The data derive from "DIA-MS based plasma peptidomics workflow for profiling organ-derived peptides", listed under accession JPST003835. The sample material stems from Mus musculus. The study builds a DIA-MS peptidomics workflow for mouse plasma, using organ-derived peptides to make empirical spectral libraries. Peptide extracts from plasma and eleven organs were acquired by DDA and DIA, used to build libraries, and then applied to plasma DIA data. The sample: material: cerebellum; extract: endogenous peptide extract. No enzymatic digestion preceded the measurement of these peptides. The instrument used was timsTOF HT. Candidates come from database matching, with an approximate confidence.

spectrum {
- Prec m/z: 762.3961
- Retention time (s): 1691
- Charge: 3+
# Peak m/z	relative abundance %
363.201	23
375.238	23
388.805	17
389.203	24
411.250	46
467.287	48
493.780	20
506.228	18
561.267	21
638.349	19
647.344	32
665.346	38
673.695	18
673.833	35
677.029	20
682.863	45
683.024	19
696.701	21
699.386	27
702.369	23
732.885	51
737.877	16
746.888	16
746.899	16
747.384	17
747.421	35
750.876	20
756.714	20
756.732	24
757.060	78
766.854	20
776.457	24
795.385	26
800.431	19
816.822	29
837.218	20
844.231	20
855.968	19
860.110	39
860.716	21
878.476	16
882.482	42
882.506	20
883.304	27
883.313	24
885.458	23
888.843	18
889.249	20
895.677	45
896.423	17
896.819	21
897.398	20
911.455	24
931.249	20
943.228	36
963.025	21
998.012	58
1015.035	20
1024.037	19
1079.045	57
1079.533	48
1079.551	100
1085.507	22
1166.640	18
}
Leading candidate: KYASETLQAQSEEAKRLLGY
Confidence: strong
Calculated mass: 2284.1699 Da; Error: -1.5 ppm; Explained intensity: 23%; Protein match: Pre-mRNA-splicing factor ISY1 homolog (Isy1, Q69ZQ2); Residues: 266-285; Species: Mus musculus; Precursor neutral mass: 2284.166 Da; Stretches of unproven order: S4-L7, Q10-A14, K15-L18, G19-Y20
Assignments: 1079.551 y19++ 13C, 1079.045 y19++, 682.863 y12++, 665.346 y18+++, 647.344 y11++, 363.201 b3, 375.238 y6++, 561.267 b5-H2O, 1015.035 b18-H2O++, 1024.037 b18++, 747.384 y13++ 13C, 746.888 y13++